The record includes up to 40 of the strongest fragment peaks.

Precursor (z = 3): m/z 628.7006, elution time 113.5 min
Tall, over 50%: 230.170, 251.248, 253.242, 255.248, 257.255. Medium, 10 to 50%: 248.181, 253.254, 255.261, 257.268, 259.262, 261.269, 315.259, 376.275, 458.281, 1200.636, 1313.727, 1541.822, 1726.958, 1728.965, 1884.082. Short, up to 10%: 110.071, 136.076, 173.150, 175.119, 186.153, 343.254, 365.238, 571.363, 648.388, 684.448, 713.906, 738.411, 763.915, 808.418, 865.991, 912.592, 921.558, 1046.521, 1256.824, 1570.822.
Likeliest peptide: [TMT6plex]-LDILK[TMT6plex]MATAYMR
Est. probability: 90%
Modifications: a TMT 6/10/11-plex tag on the N-terminus and a TMT 6/10/11-plex tag on K5 | Chemical formula: C79[13C]8H148N18[15N]2O21S2 | Bonds covered: 5 of 11 | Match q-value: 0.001 | From protein: Beta-carotene oxygenase 1 (A0A3Q2DQI8) | Location: 253-264 | Species: Cyprinodon variegatus | Residues whose order the peaks leave open: K5-M11
Peak assignments: y1 175.119, y8 1200.636, y9 1313.727, y10^2 713.906, y11 1541.822, b1 343.254, b2 458.281, b3 571.363, b4 684.448, a1 315.259, p 1884.082, Y immonium 136.076, cleaved tag 230.170

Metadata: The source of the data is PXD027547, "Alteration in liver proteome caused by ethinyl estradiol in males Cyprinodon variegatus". Sample source (organism): Cyprinodon variegatus. Conditions of this sample: run type: fraction series; material: liver; sex: male; TMT mix: 5 ethinyl estradiol 100 ng/L pools and 5 solvent control (DMSO) pools; time: 7 days exposure. The protease used was trypsin. Instrument used: LTQ Orbitrap Elite.